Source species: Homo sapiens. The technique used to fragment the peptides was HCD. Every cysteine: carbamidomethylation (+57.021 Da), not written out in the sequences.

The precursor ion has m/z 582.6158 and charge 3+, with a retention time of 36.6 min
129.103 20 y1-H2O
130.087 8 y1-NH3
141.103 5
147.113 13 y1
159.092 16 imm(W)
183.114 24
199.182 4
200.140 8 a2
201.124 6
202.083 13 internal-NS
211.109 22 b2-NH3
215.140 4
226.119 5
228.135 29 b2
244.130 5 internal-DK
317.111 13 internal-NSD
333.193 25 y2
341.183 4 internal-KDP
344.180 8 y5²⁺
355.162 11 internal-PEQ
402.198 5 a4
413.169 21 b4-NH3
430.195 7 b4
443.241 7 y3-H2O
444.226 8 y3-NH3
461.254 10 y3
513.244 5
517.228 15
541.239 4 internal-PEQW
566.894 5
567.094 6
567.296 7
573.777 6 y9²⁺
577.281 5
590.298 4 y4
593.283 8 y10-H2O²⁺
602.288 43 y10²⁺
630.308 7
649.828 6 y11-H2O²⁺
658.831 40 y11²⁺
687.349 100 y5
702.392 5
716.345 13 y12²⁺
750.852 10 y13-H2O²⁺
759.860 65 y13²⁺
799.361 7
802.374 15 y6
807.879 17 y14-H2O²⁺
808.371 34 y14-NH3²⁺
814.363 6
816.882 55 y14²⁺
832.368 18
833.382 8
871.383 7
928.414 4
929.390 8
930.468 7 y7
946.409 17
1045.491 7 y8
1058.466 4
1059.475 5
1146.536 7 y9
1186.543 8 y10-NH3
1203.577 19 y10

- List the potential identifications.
  LNSDIGTDKDPEQWK
Estimated confidence: 0.99

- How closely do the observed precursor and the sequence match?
  The theoretical value, m/z 582.6162, yields a relative error of -0.7 ppm.

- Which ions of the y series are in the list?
  y1, y2, y3, y4, y5, y6, y7, y8, y9, y10, y11, y12, y13 and y14.

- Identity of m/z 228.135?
  The peak at m/z 228.135 is the ion b2, which here means the first 2 residues (LN), charge 1+.

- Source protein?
  L-lactate dehydrogenase A-like 6B (LDHAL6B, Q9BYZ2), residues 263 to 277.